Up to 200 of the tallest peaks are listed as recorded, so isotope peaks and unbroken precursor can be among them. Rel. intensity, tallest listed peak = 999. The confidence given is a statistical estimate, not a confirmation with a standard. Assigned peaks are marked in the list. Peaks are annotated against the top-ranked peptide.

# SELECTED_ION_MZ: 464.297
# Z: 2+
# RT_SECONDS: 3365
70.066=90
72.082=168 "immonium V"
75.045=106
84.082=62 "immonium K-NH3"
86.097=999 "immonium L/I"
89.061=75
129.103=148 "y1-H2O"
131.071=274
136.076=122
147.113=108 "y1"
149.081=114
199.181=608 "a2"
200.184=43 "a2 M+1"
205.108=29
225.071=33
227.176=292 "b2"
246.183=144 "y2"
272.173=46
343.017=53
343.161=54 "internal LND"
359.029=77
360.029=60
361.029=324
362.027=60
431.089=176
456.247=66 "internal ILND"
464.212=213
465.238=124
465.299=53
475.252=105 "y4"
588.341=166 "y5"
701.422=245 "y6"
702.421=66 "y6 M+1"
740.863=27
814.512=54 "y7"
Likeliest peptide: LLILNDVK, 99%
Bond coverage: 6 of 7
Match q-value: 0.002
Protein match: Uncharacterized protein (PF3D7_1206800, Q8I5X7)
Protein's organism: Plasmodium falciparum
Observed mass: 926.579 Da

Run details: Source species: Plasmodium falciparum 3D7. The study identifies proteins associated with var virulence gene regulatory elements in Plasmodium falciparum by targeting a tagged, catalytically inactive Cas9 to var promoters or introns, cross-linking, and immunoprecipitating chromatin for label-free proteomics. A non-targeted dCas9 strain served as background control, with replicate immunoprecipitations per strain. Experimental condition: strain: 3D7. Proteins were digested with trypsin. Mass spectrometer Q Exactive HF-X, fragmentation HCD.